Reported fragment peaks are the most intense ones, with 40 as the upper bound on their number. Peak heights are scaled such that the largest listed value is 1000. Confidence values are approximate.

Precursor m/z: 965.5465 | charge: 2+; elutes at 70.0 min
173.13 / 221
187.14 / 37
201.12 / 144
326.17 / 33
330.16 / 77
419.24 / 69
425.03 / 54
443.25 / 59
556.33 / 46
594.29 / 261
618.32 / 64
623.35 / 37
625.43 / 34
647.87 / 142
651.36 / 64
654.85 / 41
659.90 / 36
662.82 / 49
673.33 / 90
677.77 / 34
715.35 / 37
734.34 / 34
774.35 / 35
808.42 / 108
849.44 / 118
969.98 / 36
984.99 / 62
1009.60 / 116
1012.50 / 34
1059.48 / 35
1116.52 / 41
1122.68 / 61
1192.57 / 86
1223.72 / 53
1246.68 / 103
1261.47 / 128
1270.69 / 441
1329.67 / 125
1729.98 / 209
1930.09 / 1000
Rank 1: TVELLKPDIITLGFDQK
P(correct): 99%
Modified residues: none | Molecular formula: C89H148N20O27 | Error: -2.0 ppm | Intensity explained: 57% | Bond coverage: 9 of 16 | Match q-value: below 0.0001 | Observed mass: 1929.078 Da | Order not fixed by the main ion series: T1-V2, P7-I9, G13-K17
Peak assignments: precursor 1930.09; y(5) 594.29; a(2) 173.13; y(15) 1729.98; b(2) 201.12; b(9) 1009.60; y(7) 808.42; y(11) 1246.68; b(3) 330.16; b(10) 1122.68; b(4) 443.25; b(11) 1223.72; b(5) 556.33; b(12)-H2O(2+) 659.90; internal PDI 326.17

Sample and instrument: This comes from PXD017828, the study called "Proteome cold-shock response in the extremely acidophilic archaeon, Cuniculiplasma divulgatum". Sampled organism(s): Cuniculiplasma divulgatum. Experimental condition: strain: S5 (JCM 30642T); material: cells; medium: modified DSMZ medium 88. Enzyme used for proteolysis: trypsin.